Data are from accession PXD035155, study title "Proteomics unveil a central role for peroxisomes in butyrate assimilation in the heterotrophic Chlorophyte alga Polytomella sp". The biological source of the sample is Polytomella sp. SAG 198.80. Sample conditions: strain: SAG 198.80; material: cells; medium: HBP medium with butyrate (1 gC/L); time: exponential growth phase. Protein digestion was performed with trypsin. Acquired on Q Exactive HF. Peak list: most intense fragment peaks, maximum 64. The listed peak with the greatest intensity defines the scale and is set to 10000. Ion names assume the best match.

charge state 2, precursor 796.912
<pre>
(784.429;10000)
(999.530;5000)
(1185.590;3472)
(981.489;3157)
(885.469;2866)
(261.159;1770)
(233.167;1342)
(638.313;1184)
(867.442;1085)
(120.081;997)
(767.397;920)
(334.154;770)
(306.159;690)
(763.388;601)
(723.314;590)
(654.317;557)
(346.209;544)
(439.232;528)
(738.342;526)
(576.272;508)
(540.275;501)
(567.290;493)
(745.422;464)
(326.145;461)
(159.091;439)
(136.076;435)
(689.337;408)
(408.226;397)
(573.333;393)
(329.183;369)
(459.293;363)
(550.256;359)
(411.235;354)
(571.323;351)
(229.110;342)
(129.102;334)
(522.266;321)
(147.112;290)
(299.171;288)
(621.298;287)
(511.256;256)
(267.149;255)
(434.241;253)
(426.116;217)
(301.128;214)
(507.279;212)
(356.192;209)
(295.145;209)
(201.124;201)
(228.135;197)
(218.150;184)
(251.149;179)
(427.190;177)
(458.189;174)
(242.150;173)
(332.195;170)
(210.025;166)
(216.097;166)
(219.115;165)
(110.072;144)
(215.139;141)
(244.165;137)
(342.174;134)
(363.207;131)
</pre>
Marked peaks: 147.11 [y1 +K]; 218.15 [y2 +A]; 346.21 [y3 +Q]; 459.29 [y4 +I]; 573.33 [y5 +N]; 784.43 [y7 +PN]; 885.47 [y8 +T]; 999.53 [y9 +N]; 1185.59 [y10 +W]; 261.16 [b2 +LF]; 408.23 [b3 +F]; 129.10 [y1-18]; 201.12 [y2-17]; 329.18 [y3-17]; 767.40 [y7-17]; 434.24 [y8-18^2+]; 233.17 [a2]; 216.10 [internal NT]; 228.14 [internal NI]; 242.15 [internal IQ]; 267.15 [internal FF-28]; 295.15 [internal FF]; 301.13 [internal WN]; 306.16 [internal FW-28]; 326.15 [internal PNN]; 334.15 [internal FW]; 342.17 [internal NNI]; 356.19 [internal NIQ]; 427.19 [internal NTPN]; 439.23 [internal PNNI]; 567.29 [internal PNNIQ]; 120.08 [immonium F]; 159.09 [immonium W]
Sequence: LFFWNTPNNIQAK
Probability: 0.99
Modified residues: none
Chemical formula: C76H109N19O19
Intensity explained: 71%
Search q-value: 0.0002
Protein match: Uncharacterized protein (PPAR00522_LOCUS8672, A0A7S0YEP6)
Measured neutral mass: 1591.809 Da